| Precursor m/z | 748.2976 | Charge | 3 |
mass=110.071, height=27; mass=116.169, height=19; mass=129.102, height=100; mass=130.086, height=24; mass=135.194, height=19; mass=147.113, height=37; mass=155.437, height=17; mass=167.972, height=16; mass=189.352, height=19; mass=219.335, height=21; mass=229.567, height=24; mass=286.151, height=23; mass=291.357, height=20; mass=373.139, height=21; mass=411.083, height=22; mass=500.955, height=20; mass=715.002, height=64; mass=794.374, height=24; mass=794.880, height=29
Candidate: not identified
Observed mass: 2241.871 Da

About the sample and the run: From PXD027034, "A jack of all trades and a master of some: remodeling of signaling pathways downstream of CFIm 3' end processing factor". Sample from Homo sapiens. Sample details: material: cultured cells (cell line). Instrument = Q Exactive HF.